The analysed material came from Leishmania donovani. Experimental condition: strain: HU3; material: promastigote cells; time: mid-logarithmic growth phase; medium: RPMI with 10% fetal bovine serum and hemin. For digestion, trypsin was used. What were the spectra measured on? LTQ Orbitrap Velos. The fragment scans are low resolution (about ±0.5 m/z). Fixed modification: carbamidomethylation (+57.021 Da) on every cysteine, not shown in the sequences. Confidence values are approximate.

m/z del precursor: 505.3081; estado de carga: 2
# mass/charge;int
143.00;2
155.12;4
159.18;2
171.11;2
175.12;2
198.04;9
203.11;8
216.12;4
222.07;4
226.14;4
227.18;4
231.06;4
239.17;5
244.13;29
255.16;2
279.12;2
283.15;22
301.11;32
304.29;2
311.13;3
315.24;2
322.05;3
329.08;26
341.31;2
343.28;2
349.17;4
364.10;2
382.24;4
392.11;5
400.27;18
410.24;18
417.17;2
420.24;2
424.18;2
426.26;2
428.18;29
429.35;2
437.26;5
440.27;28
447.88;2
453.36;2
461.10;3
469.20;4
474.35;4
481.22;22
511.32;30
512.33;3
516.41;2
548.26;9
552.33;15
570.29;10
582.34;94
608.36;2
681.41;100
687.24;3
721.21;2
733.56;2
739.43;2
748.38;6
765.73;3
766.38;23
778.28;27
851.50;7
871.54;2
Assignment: GTGIVAAPVPK 99%
Formula: C46H80N12O13
Calculated mass: 1008.5968 Da
Matched intensity: 76%
Backbone bonds with an ion: 8 of 10
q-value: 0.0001
Neutral mass: 1008.602 Da
Stretches of unproven order: G1-T2, P10-K11
Marked peaks: 681.41 is y_7, 582.34 is y_6, 301.11 is a_4, 511.32 is y_5, 244.13 is y_2, 428.18 is b_5, 440.27 is y_4, 329.08 is b_4, 766.38 is b_9, 481.22 is b_6-H2O, 400.27 is a_5, 410.24 is b_5-H2O, 552.33 is b_7-H2O, 570.29 is b_7, 198.04 is b_3-H2O, 851.50 is y_9, 748.38 is b_9-H2O, 226.14 is y_2-H2O, 216.12 is b_3, 311.13 is b_4-H2O, 512.33 is y_5 M+1, 159.18 is b_2, 341.31 is y_7 2+, 429.35 is b_5 M+1, 343.28 is y_3